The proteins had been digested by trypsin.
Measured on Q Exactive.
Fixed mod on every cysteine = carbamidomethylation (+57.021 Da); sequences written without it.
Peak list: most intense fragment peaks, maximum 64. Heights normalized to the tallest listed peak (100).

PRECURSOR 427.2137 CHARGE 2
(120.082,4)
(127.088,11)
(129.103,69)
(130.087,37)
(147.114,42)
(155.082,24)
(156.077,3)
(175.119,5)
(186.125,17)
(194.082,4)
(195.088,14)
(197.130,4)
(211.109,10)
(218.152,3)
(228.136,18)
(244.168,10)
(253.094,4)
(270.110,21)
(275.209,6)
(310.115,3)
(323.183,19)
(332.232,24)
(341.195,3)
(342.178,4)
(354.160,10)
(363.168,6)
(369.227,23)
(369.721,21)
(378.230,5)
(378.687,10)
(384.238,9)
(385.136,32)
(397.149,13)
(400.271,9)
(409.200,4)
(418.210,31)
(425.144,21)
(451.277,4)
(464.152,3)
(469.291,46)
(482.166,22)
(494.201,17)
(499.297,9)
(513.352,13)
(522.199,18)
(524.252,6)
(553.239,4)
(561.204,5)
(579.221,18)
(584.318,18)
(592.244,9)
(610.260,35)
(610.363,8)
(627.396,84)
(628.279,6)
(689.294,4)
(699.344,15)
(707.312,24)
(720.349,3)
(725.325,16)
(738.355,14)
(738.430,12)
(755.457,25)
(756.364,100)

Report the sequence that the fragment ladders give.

A precursor at m/z 427.2137 with charge 2+ means a neutral mass of 852.413 Da.

y series read C-terminus first; origin at water plus a proton (19.018):
y1 147.114: +128.096 = K
y2 275.209: +128.095 = K
y3 332.232: +57.023 = G
y4 469.291: +137.059 = H
y5 584.318: +115.027 = D
y6 699.344: +115.026 = D
y7 756.364: +57.020 = G
From: last y ion; to: whole peptide (MH+); difference: 97.06 = P

b ladder, starting at 1.007 for a proton, read from the N-terminus:
b2 155.082: +154.075 = a gap that could be G + P
b3 270.110: +115.028 = D
b4 385.136: +115.026 = D
b5 522.199: +137.063 = H
b6 579.221: +57.022 = G
b7 707.312: +128.091 = K
The last b ion falls 128.10 short of MH+ minus water, which corresponds to K

The peptide that matches is PGDDHGKK, with a calculated mass of 852.409 Da.

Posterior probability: 99%
Assignments:
147.114  y1
275.209  y2
332.232  y3
469.291  y4
584.318  y5
699.344  y6
756.364  y7
378.687  y7(2+)
155.082  b2
270.110  b3
385.136  b4
522.199  b5
579.221  b6
707.312  b7
354.160  b7(2+)
129.103  y1-H2O
130.087  y1-NH3
451.277  y4-H2O
738.355  y7-H2O
561.204  b6-H2O
127.088  a2
494.201  a5
418.210  p-H2O(2+)
186.125  GK internal
195.088  HG internal
253.094  DH internal
310.115  DHG internal
323.183  HGK internal
425.144  GDDH internal